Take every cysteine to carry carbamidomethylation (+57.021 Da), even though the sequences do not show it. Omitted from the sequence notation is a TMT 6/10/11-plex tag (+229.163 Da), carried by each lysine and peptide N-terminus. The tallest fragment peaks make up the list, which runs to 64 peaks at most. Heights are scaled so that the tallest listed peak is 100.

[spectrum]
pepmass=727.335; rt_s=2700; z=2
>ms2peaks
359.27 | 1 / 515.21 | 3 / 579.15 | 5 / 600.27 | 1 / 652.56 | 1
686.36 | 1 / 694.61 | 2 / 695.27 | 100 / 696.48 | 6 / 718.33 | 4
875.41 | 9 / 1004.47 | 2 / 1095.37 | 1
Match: EGALCDEQM[+15.9949]R
ID confidence: 90%
PTMs: oxidation on M9; Molecular formula: C54[13C]4H97N16[15N]O22S2; Theoretical neutral mass: 1452.6540 Da; Bond coverage: 4 of 9; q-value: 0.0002; Measured neutral mass: 1452.655 Da
Peaks accounted for:
ion	m/z
y4	579.15
b1	359.27
b4	600.27
b6	875.41
b7	1004.47
precursor-H2O++	718.33

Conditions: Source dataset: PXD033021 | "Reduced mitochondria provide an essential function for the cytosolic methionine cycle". The sample is from Paratrimastix pyriformis. Conditions of this sample: material: cells; tmt channels: differential centrifugation subcellular fractions (LOPIT). Proteolysis was carried out with trypsin. Instrument: Orbitrap Fusion; fragmentation: CID. Low-resolution MS/MS; allow 0.5 m/z on fragment masses.